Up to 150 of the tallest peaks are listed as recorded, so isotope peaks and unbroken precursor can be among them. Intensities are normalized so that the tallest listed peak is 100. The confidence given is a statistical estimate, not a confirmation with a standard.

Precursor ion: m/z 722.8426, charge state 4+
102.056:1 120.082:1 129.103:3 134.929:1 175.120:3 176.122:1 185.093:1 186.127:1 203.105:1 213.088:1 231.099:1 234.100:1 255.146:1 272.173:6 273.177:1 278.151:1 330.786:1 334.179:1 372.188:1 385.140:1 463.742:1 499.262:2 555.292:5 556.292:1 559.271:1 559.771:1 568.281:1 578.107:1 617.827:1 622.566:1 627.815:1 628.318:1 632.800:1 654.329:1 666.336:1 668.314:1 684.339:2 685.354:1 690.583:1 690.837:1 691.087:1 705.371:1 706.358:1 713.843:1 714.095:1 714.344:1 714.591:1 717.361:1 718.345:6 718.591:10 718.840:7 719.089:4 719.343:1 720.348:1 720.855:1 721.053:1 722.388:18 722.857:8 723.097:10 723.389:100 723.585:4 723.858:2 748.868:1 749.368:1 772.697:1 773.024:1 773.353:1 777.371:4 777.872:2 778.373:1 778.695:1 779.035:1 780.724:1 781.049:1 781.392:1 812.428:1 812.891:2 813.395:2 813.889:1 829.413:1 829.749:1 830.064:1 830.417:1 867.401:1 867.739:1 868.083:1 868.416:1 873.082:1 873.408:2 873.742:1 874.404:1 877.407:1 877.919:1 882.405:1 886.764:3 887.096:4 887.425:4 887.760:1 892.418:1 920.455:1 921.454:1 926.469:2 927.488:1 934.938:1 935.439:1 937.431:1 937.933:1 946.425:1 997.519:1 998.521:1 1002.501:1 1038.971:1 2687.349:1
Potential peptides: {"ETGDFSRVKDEAGGGQGAEAGGKEPGEPR": "99%"}
Mods: none
Elemental formula: C118H186N38O47
Monoisotopic mass: 2887.3333 Da
Error: +2.8 ppm
Explained intensity: 38%
Bond coverage: 18 of 28
Protein: Protein GrpE (grpE, A0A8S0VVF0)
Measured neutral mass: 2887.341 Da
Explained peaks: 102.056 a1+, 120.082 imm F, 175.120 y1+, 176.122 y1+ 13C, 186.127 internal GK, 203.105 a2+, 213.088 b2-H2O+, 231.099 b2+, 255.146 y2-NH3+, 272.173 y2+, 273.177 y2+ 13C, 278.151 y5++, 372.188 internal GGKE, 385.140 b4-H2O+, 463.742 y9++, 499.262 y10++, 555.292 y5+, 556.292 y5+ 13C, 559.271 b10-H2O++, 559.771 b10-NH3++, 568.281 b10++, 627.815 y13++, 628.318 y13++ 13C, 632.800 b11++, 666.336 y6-H2O+, 668.314 b12++, 684.339 y6+, 690.583 y28++++, 690.837 y28++++ 13C, 691.087 y28++++ 13C2, 718.345 p-H2O++++, 718.591 p-NH3++++, 718.840 p-NH3++++ 13C, 719.089 p-NH3++++ 13C2, 719.343 p-NH3++++ 13C3, 748.868 y16++, 749.368 y16++ 13C, 777.371 y17++, 777.872 y17++ 13C, 778.373 y17++ 13C2, 778.695 b24+++, 779.035 b24+++ 13C, 812.428 y7+, 812.891 y18++, 813.395 y18++ 13C, 829.413 y25+++, 829.749 y25+++ 13C, 830.064 b26+++, 873.082 b27+++, 873.408 b18-NH3++, 877.407 y19++, 886.764 y27+++, 887.096 y27+++ 13C, 887.425 y27+++ 13C2, 887.760 y27+++ 13C3, 892.418 b8+, 920.455 y28+++, 926.469 y9+, 934.938 y20++, 935.439 y20++ 13C, 937.431 b19-H2O++, 937.933 b19-H2O++ 13C, 946.425 b19++, 997.519 y10+, 998.521 y10+ 13C, 1002.501 b9-H2O+, 1038.971 b22++

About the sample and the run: The sample analysed here came from Acididesulfobacillus acetoxydans. Sample conditions: strain: DSM 29876; material: cells; medium: anoxic basal medium with glycerol and yeast extract; time: mid-exponential phase; treatment: nitrate as electron acceptor (20 mM nitrate). Digestion: trypsin. Run on Orbitrap Exploris 480, fragmented with HCD.